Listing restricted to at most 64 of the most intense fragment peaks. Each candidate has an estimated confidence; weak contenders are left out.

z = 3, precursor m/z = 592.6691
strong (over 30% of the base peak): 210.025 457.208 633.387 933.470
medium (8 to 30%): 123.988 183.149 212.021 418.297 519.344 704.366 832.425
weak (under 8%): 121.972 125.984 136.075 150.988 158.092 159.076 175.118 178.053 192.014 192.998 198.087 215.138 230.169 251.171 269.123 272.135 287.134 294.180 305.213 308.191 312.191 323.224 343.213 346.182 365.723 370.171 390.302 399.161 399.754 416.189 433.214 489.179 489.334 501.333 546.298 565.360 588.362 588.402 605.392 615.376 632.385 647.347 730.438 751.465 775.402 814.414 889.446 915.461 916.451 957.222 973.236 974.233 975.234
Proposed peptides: {"[+304.2071]-AIVYMANSGGGK[+304.2071]": "tentative", "[+304.2071]-LTNQELARELER": "speculative"}
Another sequence also explains some of the peaks.
Measured neutral mass: 1774.985 Da
Peak identities (top candidate): immonium Y (136.08), whole tag (305.21), b2 (489.33), y3 (565.36), b3 (588.40), b4 (751.47)

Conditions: Enzyme used for proteolysis: trypsin. MS instrument: Orbitrap Exploris 480. Peaks come from MaxQuant's processed lists, in which most multiply charged fragments are given as 1+.